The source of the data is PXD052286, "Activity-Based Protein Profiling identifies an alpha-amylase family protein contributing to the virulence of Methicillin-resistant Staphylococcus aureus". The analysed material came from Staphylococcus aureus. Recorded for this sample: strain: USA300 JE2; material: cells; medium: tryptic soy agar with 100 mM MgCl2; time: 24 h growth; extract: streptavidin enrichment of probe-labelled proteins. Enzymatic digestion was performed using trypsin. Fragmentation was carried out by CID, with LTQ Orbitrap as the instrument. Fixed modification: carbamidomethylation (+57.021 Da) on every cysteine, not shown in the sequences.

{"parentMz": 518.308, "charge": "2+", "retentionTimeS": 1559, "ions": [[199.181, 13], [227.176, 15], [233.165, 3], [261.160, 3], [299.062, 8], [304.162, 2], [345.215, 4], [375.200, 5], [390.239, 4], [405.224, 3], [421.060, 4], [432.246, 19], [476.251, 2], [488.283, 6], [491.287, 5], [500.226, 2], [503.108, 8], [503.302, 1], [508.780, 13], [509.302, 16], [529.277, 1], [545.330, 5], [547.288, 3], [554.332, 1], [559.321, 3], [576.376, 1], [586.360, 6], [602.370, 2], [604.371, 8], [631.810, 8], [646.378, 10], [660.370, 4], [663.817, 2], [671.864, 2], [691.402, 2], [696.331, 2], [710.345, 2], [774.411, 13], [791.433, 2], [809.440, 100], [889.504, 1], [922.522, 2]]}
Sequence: IIYTLSPTK (confidence 0.99)
Calculated mass: 1034.6012 Da; Explained intensity: 69%; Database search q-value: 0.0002; From protein: Poly(ribitol-phosphate) beta-N-acetylglucosaminyltransferase TarS (tarS, A0A0H3JPC6); Position in protein: 148-156; Taxon: Staphylococcus aureus
Matched peaks: 809.440: y7+, 432.246: y4+, 509.302: parent-H2O++, 227.176: b2+, 199.181: a2+, 646.378: y6+, 604.371: b5+, 586.360: b5-H2O+, 545.330: y5+, 491.287: b4+, 390.239: b3+, 345.215: y3+, 405.224: y7++, 691.402: b6+, 791.433: y7-H2O+, 922.522: y8+, 889.504: b8+, 576.376: a5+